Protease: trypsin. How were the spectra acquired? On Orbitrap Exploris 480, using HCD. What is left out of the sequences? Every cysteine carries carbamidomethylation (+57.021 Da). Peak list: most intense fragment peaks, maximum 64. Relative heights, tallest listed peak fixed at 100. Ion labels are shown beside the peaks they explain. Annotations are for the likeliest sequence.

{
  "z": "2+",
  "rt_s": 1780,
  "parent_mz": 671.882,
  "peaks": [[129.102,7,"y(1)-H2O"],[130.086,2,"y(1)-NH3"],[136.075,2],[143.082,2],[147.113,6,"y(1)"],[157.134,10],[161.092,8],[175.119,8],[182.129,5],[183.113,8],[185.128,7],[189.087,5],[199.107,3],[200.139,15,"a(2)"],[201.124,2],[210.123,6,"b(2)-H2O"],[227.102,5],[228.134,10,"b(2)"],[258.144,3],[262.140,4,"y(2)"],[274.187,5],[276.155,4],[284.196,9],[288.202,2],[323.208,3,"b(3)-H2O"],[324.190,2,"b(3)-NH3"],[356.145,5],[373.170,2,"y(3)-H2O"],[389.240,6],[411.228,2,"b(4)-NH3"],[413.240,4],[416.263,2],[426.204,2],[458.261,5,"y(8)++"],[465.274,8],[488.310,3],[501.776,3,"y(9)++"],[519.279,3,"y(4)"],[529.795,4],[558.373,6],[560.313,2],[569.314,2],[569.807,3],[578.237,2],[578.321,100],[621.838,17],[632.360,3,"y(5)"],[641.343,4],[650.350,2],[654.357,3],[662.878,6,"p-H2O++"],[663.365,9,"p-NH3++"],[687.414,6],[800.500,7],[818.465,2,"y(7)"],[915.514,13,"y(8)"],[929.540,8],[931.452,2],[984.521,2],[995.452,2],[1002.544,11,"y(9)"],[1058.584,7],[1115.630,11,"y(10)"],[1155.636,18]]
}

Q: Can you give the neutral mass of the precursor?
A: M = (m/z − 1.00728) × 2 = 1341.749 Da.

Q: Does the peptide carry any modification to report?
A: No, none to report.

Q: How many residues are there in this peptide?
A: The peptide has 12 residues.

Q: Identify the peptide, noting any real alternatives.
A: QVISPSVLKEDK
Reliability: almost certain
Runners-up: none

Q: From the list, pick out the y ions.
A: y1, y2, y4, y5, y7, y8, y9 and y10.

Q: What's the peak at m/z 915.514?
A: Assignment for m/z 915.514: y(8), i.e. the last 8 residues (PSVLKEDK), charge 1+.